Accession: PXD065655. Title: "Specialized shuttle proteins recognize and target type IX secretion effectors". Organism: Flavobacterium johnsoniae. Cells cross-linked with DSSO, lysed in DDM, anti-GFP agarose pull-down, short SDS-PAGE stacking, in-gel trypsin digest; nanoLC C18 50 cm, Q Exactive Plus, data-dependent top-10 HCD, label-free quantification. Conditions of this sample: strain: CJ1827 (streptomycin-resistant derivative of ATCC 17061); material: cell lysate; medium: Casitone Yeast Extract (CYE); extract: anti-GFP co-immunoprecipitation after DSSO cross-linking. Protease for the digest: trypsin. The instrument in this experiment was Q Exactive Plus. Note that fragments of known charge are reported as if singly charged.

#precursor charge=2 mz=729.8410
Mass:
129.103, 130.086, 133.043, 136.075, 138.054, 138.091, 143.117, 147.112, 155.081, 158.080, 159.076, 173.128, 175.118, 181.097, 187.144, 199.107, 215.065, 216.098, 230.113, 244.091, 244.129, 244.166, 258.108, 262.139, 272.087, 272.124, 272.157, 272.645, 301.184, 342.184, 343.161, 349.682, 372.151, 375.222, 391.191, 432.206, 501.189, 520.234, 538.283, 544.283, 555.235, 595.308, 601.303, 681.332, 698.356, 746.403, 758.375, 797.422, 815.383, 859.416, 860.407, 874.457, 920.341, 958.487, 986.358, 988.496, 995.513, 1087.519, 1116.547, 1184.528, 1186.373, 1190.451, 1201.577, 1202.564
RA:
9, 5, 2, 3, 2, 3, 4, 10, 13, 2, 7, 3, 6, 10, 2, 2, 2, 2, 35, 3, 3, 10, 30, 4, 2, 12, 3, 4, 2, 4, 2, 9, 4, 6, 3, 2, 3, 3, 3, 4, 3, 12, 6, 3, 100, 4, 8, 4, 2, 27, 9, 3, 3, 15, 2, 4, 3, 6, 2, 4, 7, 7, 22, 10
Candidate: AE(+57.02)NEVTYGYLDK, possible, 55%; or (+57.02)-AENEVTYGYLDK, unlikely, 20%; or another sequence or form, unlikely, 25%
Measured neutral mass: 1457.667 Da
Fragment matches, taking the likeliest candidate:
* 129.103 = y1-H2O
* 130.086 = y1-NH3
* 136.075 = imm Y
* 147.112 = y1
* 230.113 = a2
* 244.129 = y2-H2O
* 258.108 = b2
* 262.139 = y2
* 343.161 = internal-NEV
* 372.151 = b3
* 375.222 = y3
* 501.189 = b4
* 538.283 = y4
* 595.308 = y5
* 758.375 = y6
* 859.416 = y7
* 958.487 = y8
* 1087.519 = y9
* 1184.528 = y10-NH3
* 1201.577 = y10